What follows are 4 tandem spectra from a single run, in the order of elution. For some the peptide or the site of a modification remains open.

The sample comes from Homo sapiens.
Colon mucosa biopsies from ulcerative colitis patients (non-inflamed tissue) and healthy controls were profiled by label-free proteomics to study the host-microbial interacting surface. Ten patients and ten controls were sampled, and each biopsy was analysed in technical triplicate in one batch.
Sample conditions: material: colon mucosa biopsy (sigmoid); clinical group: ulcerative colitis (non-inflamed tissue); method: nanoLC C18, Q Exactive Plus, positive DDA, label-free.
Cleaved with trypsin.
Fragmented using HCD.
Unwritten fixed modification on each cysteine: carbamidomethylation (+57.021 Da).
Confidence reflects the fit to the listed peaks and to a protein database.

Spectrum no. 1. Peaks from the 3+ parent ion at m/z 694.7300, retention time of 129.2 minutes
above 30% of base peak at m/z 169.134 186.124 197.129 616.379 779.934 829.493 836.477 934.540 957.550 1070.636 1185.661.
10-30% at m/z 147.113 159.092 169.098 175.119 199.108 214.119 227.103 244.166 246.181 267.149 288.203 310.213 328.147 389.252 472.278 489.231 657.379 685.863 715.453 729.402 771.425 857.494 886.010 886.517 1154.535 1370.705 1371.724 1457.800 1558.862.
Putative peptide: NVPVITGSKDLQNVNITLR with an M+1 precursor [fairly high, 90%]
Order not fixed by the main ion series: N1-V2, G7-S8, N15-I16
Annotation: 175.119 y1 +R; 288.203 y2 +L; 389.252 y3 +T; 616.379 y5 +NI; 715.453 y6 +V; 829.493 y7 +N; 957.550 y8 +Q; 1070.636 y9 +L; 1185.661 y10 +D; 657.379 y11^2+ +K; 1457.800 y13 +GS; 729.402 y13^2+; 1558.862 y14 +T; 779.934 y14^2+; 836.477 y15^2+ +I; 886.010 y16^2+ +V; 934.540 y17^2+ +P; 214.119 b2 +NV; 771.425 y14-17^2+; 186.124 a2; 169.134 internal VP-28; 197.129 internal VP; 310.213 internal PVI; 886.517 y16^2+ isotope

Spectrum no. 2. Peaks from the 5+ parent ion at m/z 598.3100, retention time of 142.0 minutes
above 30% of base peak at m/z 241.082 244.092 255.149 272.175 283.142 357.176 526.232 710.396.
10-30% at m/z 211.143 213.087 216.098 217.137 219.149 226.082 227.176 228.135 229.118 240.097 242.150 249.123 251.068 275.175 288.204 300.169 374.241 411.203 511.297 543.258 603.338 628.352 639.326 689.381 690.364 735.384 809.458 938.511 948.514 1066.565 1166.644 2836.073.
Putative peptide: WLQDLQEENESLKAHVQEVAQHNLK with an M+1 precursor [fairly high, 90%]
Order not fixed by the main ion series: W1-L2, Q3-D4, L5-V16, A20-Q21, N23-K25
Annotation: 374.241 y3 +NLK; 511.297 y4 +H; 710.396 y6 +AQ; 809.458 y7 +V; 938.511 y8 +E; 1066.565 y9 +Q; 300.169 b2 +WL; 543.258 b4 +QD; 411.203 b3-17; 526.232 b4-17; 639.326 b5-17; 272.175 a2; 216.098 internal QD-28; 228.135 internal VQ; 229.118 internal DL; 242.150 internal LQ; 244.092 internal QD; 357.176 internal LQD

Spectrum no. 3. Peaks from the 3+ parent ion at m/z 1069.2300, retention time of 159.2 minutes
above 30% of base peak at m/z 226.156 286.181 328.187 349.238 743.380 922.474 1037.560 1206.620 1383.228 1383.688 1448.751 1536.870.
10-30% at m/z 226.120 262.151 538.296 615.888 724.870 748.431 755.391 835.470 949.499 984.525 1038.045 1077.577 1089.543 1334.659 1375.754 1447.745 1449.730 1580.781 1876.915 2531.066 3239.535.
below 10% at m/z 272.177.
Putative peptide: VVELPKTEEGLGFNIMGGKEQNSPIYISR [fairly high, 90%]
Precursor mass error: +6.0 ppm | Order not fixed by the main ion series: V1-E3, L4-P5, K6-M16, G17-K19, P24-I25, Y26-I27, S28-R29
Annotation: 262.151 y2 +SR; 538.296 y4 +YI; 748.431 y6 +PI; 835.470 y7 +S; 949.499 y8 +N; 1077.577 y9 +Q; 1206.620 y10 +E; 1448.751 y13 +GGK; 724.870 y13^2+; 1334.659 y24^2+; 328.187 b3 +VVE

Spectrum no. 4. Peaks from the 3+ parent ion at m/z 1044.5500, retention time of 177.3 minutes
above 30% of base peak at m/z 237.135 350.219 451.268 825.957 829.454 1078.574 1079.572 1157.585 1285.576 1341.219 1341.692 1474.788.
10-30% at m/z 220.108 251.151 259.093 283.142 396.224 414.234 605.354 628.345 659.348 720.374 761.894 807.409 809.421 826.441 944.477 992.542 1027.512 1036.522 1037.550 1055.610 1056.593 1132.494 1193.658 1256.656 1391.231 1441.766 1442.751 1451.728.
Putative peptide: VHLTPEEKTAVN(deam)ALWGKVNVDAVGGEALGR [medium, 70%]; else VHLTPEEKTAVNALWGKVNVDAVGGEALGR with an M+1 precursor [very low, 20%]
A deamidated peptide is hard to tell from a heavier isotope of the unmodified one.
Annotation, taking the likeliest candidate: 659.348 y7; 829.454 y9 +AV; 944.477 y10 +D; 1157.585 y12 +NV; 1256.656 y13 +V; 1441.766 y15 +GK; 1341.219 y26^2+; 237.135 b2 +VH; 350.219 b3 +L; 451.268 b4 +T